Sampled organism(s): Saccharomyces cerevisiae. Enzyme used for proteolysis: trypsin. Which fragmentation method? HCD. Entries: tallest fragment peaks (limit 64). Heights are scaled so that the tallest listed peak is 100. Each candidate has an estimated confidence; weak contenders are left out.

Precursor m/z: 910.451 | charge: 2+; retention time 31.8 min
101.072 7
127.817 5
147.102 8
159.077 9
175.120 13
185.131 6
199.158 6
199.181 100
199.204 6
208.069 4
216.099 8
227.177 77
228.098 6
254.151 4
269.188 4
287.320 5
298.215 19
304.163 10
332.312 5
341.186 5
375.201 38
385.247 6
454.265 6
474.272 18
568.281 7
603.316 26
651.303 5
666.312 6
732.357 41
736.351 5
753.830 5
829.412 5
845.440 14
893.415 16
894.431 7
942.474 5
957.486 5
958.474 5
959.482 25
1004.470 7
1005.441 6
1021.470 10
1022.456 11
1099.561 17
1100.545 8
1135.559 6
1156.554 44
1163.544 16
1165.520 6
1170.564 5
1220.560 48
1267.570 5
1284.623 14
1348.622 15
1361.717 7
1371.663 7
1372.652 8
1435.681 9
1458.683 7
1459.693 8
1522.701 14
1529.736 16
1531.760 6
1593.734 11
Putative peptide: IIASSQGGM[Oxidation]NIEEVAER
ID confidence: 0.99
Modifications: oxidation on M9
Molecular formula: C74H126N22O29S
Calculated monoisotopic mass: 1818.8782 Da
Source protein: Succinate--CoA ligase [ADP-forming] subunit beta, mitochondrial (LSC2, P53312)
Location: 160-176
Protein's organism: Saccharomyces cerevisiae
Measured neutral mass: 1818.887 Da
Specificity: one end was not made by the enzyme
Explained peaks: imm(Q) 101.07 | internal AS 159.08 | y1 175.12 | internal IA 185.13 | a2 199.18 | internal SQ 216.10 | b2 227.18 | b3 298.22 | y2 304.16 | y3 375.20 | b4 385.25 | b5-H2O 454.27 | y4 474.27 | y5 603.32 | y12-NH3²⁺ 666.31 | y6 732.36 | y7 845.44 | y8 959.48 | y10 1163.54 | y11 1220.56 | y12-CH4SO 1284.62 | y12 1348.62 | y13-CH4SO 1371.66 | y14-CH4SO 1458.68 | y14-CH4SO isotope 1459.69 | y14 1522.70 | y15-CH4SO 1529.74 | y15 1593.73